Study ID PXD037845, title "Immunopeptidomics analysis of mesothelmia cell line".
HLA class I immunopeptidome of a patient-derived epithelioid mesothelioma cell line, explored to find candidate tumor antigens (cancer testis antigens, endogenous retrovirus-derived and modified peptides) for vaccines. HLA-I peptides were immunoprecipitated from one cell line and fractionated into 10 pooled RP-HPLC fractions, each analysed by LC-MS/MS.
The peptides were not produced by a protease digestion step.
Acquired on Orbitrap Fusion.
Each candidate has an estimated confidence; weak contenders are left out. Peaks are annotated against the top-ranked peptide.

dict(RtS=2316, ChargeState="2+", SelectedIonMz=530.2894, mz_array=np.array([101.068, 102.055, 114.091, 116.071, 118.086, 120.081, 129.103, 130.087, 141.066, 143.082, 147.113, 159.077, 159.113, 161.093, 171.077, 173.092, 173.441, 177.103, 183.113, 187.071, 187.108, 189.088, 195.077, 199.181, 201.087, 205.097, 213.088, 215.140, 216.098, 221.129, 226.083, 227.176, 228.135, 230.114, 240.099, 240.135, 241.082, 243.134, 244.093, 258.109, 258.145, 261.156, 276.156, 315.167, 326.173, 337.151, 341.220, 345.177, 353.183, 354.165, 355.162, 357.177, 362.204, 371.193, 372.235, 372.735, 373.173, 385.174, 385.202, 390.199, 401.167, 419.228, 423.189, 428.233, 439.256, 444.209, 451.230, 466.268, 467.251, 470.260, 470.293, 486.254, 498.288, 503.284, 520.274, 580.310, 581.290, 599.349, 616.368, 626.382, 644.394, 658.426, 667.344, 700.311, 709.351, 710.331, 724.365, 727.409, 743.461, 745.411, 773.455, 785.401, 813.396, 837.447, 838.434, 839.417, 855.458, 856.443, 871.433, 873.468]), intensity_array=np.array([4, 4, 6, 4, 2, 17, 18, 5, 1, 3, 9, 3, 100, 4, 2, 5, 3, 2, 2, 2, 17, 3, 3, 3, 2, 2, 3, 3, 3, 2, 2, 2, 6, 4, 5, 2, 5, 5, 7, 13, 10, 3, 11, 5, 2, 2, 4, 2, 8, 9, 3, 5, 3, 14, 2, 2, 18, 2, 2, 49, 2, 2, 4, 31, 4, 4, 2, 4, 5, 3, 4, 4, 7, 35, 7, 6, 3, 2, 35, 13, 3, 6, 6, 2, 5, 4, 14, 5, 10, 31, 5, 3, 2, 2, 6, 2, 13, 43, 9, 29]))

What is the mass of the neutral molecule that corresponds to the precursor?
Taking the proton mass 1.00728 off the m/z and then multiplying by 2 gives 1058.564 Da.

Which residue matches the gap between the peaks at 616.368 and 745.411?
Here the gap is 129.043, a match for glutamate (E) with its residue mass of 129.043.

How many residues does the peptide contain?
The peptide is 9 residues long.

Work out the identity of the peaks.
147.11 = y_1 | 276.16 = y_2 | 390.20 = y_3 | 503.28 = y_4 | 616.37 = y_5 | 745.41 = y_6 | 873.47 = y_7 | 187.11 = b_2 | 315.17 = b_3 | 444.21 = b_4 | 129.10 = y_1-H2O | 130.09 = y_1-NH3 | 258.15 = y_2-H2O | 373.17 = y_3-NH3 | 486.25 = y_4-NH3 | 855.46 = y_7-H2O | 856.44 = y_7-NH3 | 428.23 = y_7-H2O++ | 159.11 = a_2 | 199.18 = LI-CO internal | 215.14 = EL-CO internal | 216.10 = NE-CO internal | 226.08 = NE-H2O internal | 227.18 = LI internal | 228.14 = VQ internal | 230.11 = QE-CO internal | 240.10 = QE-H2O internal | 243.13 = EL internal | 244.09 = NE internal | 258.11 = QE internal | 341.22 = LIN internal | 353.18 = QEL-H2O internal | 357.18 = VQE internal | 371.19 = QEL internal | 470.26 = VQEL internal | 102.06 = Imm-E

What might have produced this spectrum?
* SVQELINEK (prob. 0.99)

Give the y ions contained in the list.
y1, y2, y3, y4, y5, y6 and y7.

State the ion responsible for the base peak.
m/z 159.113 is assigned as a_2, that is, the first 2 residues (SV), charge 1+, minus CO.